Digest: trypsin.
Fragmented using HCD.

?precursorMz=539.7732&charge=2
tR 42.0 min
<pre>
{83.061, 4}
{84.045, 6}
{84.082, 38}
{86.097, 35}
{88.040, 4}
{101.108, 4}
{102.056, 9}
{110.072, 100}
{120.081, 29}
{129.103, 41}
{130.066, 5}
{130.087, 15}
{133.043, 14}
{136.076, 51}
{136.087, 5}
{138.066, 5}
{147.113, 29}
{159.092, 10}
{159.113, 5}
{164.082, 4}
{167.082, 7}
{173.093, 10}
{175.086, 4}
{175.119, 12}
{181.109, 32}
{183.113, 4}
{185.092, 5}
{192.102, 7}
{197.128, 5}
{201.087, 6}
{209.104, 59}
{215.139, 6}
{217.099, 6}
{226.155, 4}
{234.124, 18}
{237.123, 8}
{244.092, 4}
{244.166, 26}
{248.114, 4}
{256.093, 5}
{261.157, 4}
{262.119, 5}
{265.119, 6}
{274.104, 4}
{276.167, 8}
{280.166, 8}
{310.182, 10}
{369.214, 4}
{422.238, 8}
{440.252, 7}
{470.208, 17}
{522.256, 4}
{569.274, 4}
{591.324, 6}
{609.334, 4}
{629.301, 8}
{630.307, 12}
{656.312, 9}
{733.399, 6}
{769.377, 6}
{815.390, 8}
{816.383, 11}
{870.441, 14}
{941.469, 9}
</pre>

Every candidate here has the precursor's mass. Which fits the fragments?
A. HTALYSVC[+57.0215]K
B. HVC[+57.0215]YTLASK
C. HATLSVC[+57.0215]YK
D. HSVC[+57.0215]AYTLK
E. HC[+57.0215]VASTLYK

HATLSVC[+57.0215]YK, choice C. The b and y ion matches total 4 for A, 2 for B, 9 for C, 2 for D and 3 for E.

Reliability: 99%
Assignments: 84.082 -> imm. K-NH3, 86.097 -> imm. L/I, 101.108 -> imm. K, 110.072 -> imm. H, 129.103 -> y1-H2O, 130.087 -> y1-NH3, 133.043 -> imm. C(cam), 136.076 -> imm. Y, 147.113 -> y1, 173.093 -> int(AT), 181.109 -> a2, 197.128 -> int(TL-H2O), 209.104 -> b2, 215.139 -> int(TL), 470.208 -> y3, 569.274 -> y4, 591.324 -> b6-H2O, 609.334 -> b6, 656.312 -> y5, 769.377 -> b7, 870.441 -> y7, 941.469 -> y8